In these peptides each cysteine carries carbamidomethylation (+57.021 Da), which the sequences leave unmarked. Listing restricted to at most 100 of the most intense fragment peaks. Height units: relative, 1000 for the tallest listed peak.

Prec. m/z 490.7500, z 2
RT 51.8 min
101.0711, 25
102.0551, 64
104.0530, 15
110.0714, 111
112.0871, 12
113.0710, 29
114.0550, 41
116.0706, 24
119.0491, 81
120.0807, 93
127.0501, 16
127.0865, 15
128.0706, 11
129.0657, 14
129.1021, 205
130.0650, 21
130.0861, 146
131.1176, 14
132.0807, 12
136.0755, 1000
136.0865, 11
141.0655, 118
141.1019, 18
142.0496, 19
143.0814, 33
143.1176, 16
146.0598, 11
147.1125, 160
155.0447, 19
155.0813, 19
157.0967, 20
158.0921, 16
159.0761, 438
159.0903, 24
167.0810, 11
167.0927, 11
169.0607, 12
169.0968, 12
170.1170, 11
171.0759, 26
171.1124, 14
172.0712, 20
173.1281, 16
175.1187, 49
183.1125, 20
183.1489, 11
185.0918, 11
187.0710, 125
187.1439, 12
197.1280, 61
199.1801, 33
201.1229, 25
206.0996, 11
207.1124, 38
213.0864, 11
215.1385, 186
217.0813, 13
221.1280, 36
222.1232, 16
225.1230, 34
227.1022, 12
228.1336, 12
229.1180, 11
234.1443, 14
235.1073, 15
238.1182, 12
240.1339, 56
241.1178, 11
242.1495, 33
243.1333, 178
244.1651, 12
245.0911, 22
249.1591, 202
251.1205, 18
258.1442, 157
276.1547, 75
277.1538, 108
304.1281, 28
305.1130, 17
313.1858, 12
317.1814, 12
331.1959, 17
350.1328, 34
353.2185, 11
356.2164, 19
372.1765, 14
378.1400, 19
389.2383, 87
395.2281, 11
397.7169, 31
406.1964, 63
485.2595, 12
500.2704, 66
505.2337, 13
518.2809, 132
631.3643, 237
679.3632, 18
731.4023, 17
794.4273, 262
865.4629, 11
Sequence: DAYLELEK
Confidence: 0.99
Alternative assignments: none in contention
Modified residues: none; Calculated mass: 979.4862 Da; Mass error: -0.8 ppm; Intensity explained: 71%; Bonds covered: 7 of 7; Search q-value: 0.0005; Source protein: Bm4305 (Bm4305, A0A0H5S564); Measured neutral mass: 979.485 Da; Residues whose order the peaks leave open: none
Matched peaks:
- imm. E, 102.0551
- y1-H2O, 129.1021
- y1-NH3, 130.0861
- imm. Y, 136.0755
- y1, 147.1125
- a2, 159.0761
- b2-H2O, 169.0607
- b2, 187.0710
- int AY-CO, 207.1124
- int LE-CO, 215.1385
- int LE-H2O, 225.1230
- int AY, 235.1073
- int LE, 243.1333
- int YL-CO, 249.1591
- y2-H2O, 258.1442
- y2, 276.1547
- int YL, 277.1538
- b3, 350.1328
- int LEL, 356.2164
- int ELE, 372.1765
- y3, 389.2383
- y6++, 397.7169
- int YLE, 406.1964
- int LELE, 485.2595
- y4-H2O, 500.2704
- y4, 518.2809
- y5, 631.3643
- y6, 794.4273
- y7, 865.4629

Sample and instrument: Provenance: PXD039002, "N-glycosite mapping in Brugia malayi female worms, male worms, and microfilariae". The sample was prepared from Brugia malayi. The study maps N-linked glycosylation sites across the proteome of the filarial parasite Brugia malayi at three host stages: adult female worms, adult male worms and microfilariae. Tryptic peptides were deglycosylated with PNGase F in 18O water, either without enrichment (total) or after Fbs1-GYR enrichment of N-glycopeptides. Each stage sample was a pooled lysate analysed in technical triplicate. Sample details: material: microfilariae; time: microfilariae; treatment: PNGase F deglycosylation in 18O water; extract: total tryptic peptides (no enrichment). Proteolysis was carried out with trypsin. Acquired on Q Exactive with HCD.